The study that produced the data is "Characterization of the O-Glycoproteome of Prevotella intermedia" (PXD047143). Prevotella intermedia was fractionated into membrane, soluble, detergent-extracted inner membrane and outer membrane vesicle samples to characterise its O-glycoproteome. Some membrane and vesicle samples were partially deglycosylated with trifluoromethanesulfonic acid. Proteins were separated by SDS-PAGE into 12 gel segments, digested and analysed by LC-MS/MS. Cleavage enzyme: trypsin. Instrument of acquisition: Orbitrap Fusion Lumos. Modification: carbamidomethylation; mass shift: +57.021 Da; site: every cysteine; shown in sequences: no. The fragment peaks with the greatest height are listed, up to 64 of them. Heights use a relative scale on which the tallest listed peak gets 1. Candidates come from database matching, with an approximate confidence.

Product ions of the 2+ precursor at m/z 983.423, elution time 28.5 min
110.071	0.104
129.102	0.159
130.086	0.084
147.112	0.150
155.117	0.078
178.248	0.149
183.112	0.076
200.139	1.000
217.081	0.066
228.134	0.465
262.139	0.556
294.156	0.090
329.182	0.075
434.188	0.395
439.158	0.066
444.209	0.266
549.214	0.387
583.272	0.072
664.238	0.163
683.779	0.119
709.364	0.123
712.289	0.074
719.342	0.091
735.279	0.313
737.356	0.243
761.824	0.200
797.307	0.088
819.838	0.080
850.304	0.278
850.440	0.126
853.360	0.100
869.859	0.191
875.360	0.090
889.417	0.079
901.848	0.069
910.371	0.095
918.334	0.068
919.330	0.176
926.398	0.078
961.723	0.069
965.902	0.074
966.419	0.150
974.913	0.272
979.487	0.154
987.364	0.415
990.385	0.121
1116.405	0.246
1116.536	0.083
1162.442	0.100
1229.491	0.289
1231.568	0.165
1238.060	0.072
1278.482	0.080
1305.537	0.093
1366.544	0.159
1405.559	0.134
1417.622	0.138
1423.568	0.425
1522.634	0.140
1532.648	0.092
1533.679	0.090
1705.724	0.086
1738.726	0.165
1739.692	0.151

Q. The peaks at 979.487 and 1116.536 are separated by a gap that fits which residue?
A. The interval measures 137.049 and matches histidine (H), residue mass 137.059.

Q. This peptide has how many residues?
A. 18 residues in total.

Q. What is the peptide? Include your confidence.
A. NITDVGHLEHDADDGDDK (secure, 99%)

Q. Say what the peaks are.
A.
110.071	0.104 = imm H
129.102	0.159 = y1-H2O
130.086	0.084 = y1-NH3
147.112	0.150 = y1
155.117	0.078 = ?
178.248	0.149 = ?
183.112	0.076 = ?
200.139	1.000 = a2
217.081	0.066 = int. TD
228.134	0.465 = b2
262.139	0.556 = y2
294.156	0.090 = int. VGH
329.182	0.075 = b3
434.188	0.395 = y4
439.158	0.066 = int. HDAD
444.209	0.266 = b4
549.214	0.387 = y5
583.272	0.072 = b6-NH3
664.238	0.163 = y6
683.779	0.119 = y12++
709.364	0.123 = a7
712.289	0.074 = y13++
719.342	0.091 = b7-H2O
735.279	0.313 = y7
737.356	0.243 = b7
761.824	0.200 = y14++
797.307	0.088 = ?
819.838	0.080 = ?
850.304	0.278 = y8
850.440	0.126 = b8
853.360	0.100 = ?
869.859	0.191 = y16++
875.360	0.090 = ?
889.417	0.079 = ?
901.848	0.069 = b17-NH3++
910.371	0.095 = b17++
918.334	0.068 = ?
919.330	0.176 = ?
926.398	0.078 = y17++
961.723	0.069 = ?
965.902	0.074 = ?
966.419	0.150 = ?
974.913	0.272 = precursor-NH3++
979.487	0.154 = b9
987.364	0.415 = y9
990.385	0.121 = ?
1116.405	0.246 = y10
1116.536	0.083 = b10
1162.442	0.100 = ?
1229.491	0.289 = y11
1231.568	0.165 = b11
1238.060	0.072 = ?
1278.482	0.080 = ?
1305.537	0.093 = ?
1366.544	0.159 = y12
1405.559	0.134 = y13-H2O
1417.622	0.138 = b13
1423.568	0.425 = y13
1522.634	0.140 = y14
1532.648	0.092 = b14
1533.679	0.090 = ?
1705.724	0.086 = ?
1738.726	0.165 = y16
1739.692	0.151 = ?

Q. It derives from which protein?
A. Cysteine--tRNA ligase (cysS, A0A2D3LIE1), residues 68 to 85.